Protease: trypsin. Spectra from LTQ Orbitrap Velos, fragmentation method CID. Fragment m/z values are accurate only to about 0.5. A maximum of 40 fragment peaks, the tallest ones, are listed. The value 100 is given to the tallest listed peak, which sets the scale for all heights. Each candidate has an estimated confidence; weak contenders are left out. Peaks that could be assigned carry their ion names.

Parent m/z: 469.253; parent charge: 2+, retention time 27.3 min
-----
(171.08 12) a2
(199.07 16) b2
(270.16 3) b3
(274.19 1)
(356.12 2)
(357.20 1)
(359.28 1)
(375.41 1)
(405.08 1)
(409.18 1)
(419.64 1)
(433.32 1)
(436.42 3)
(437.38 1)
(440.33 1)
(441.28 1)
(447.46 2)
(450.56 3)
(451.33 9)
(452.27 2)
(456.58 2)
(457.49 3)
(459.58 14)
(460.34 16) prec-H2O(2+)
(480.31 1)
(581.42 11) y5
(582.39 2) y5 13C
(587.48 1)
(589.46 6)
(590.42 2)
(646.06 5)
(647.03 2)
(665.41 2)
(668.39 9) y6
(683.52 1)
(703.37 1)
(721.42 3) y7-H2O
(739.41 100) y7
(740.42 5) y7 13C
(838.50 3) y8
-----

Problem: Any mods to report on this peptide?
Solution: Nope.

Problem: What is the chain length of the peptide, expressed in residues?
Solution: 9 amino acid residues.

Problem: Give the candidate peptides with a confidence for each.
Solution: VVASTFADK (0.99)

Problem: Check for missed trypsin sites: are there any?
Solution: No missed sites.

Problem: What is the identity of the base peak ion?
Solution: m/z 739.41 is y7: the last 7 residues (ASTFADK), charge 1+.

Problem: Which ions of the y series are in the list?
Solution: y5, y6, y7 and y8.

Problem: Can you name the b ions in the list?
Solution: b2 and b3.